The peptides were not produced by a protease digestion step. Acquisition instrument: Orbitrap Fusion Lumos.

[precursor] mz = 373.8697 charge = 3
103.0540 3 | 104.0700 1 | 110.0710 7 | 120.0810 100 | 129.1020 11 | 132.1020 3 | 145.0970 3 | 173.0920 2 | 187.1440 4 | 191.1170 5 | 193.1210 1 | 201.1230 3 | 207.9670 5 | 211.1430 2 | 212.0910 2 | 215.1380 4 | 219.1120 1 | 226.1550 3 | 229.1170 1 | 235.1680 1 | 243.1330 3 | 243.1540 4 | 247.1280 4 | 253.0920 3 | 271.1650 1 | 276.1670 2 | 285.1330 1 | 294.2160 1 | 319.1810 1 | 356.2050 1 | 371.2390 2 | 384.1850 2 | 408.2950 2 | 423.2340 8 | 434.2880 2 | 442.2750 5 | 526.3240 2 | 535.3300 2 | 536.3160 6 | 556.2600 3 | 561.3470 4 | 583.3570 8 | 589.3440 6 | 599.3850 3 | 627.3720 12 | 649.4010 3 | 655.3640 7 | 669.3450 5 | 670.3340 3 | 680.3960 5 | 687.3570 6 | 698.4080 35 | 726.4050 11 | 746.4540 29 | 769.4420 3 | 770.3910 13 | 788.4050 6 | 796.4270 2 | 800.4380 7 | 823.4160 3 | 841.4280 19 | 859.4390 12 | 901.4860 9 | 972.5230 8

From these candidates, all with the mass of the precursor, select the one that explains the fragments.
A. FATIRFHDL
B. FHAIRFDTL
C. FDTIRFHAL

Candidate A. b and y ions with a match: 9 for A, 3 for B and 2 for C.

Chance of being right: 99%
Labelled peaks: 110.0710 -> imm. H; 120.0810 -> imm. F; 132.1020 -> y1; 191.1170 -> a2; 219.1120 -> b2; 229.1170 -> y2-H2O; 247.1280 -> y2; 371.2390 -> int. TIR; 384.1850 -> y3; 442.2750 -> int. ATIR; 556.2600 -> int. RFHD; 561.3470 -> a5; 589.3440 -> b5; 669.3450 -> y5-H2O; 670.3340 -> y5-NH3; 687.3570 -> y5; 800.4380 -> y6; 901.4860 -> y7; 972.5230 -> y8